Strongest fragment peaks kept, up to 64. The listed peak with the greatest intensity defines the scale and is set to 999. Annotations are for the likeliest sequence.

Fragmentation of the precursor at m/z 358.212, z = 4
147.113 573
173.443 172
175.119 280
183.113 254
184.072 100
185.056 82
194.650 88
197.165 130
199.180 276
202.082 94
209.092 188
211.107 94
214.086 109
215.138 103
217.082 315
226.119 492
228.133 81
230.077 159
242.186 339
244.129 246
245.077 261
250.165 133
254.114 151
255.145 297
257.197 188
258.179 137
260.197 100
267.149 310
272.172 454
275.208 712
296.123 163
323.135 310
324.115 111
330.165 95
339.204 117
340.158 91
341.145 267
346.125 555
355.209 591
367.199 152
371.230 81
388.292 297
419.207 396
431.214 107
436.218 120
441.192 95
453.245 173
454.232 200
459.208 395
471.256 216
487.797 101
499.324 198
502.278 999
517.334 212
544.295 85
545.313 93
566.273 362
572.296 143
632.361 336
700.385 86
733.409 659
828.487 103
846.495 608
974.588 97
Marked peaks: 147.113 [y1+ +K], 275.208 [y2+ +K], 388.292 [y3+ +L], 194.650 [y3++], 517.334 [y4+ +E], 632.361 [y5+ +D], 733.409 [y6+ +T], 846.495 [y7+ +L], 974.588 [y8+ +K], 487.797 [y8++], 545.313 [y9++ +D], 257.197 [y2-H2O+], 258.179 [y2-NH3+], 499.324 [y4-H2O+], 250.165 [y4-H2O++], 828.487 [y7-H2O+], 199.180 [a2+], 330.165 [int(LTD)], 346.125 [int(TDE)], 371.230 [int(ELK)], 459.208 [int(LTDE)], 471.256 [int(LNDK)]
Top hit: ILNDKLTDELKK 99%
PTMs: none
Matched intensity: 40%
Backbone bonds with an ion: 9 of 11
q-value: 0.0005
Protein's organism: Clostridioides difficile

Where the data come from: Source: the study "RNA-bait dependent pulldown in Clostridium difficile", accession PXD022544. Sample from Clostridioides difficile 630. Recorded for this sample: strain: 630; material: cell lysate; extract: RNA-bait pull-down eluate (streptavidin beads). Digested with trypsin. Acquisition details: instrument Orbitrap Fusion, fragmentation HCD.